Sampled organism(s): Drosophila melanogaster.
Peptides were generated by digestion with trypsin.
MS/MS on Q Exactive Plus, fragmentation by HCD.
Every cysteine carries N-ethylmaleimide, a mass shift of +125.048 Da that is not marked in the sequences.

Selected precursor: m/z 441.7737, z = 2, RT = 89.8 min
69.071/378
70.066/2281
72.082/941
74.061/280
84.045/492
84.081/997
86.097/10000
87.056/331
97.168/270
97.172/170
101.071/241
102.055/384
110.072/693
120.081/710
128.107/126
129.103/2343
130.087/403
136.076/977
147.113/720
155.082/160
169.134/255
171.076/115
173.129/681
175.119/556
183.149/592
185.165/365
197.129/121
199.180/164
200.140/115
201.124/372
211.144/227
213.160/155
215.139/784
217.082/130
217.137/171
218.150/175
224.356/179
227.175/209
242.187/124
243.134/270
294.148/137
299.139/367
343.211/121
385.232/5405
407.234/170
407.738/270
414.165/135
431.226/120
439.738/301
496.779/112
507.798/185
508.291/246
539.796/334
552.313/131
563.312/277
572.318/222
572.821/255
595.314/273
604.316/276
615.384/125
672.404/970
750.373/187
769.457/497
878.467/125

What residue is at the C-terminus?
Lysine, written K.

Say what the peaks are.
70.066	immonium P
72.082	immonium V
84.081	immonium K-NH3
86.097	immonium L/I
87.056	immonium N
129.103	y(1)-H2O
130.087	y(1)-NH3
147.113	y(1)
155.082	internal PG
183.149	a(2)
185.165	internal VL-CO
200.140	y(2)-H2O
201.124	y(2)-NH3
211.144	b(2)
213.160	internal VL
218.150	y(2)
385.232	y(8)++
552.313	b(6)
615.384	y(6)
672.404	y(7)
769.457	y(8)

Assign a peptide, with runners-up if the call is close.
#1 LPGANVLAK - 99%

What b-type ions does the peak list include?
b2 and b6.

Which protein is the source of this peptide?
BcDNA.GH06032 (BcDNA.GH06032, Q9Y139), residues 142 to 150; the same sequence is also encoded elsewhere (other genes: 1).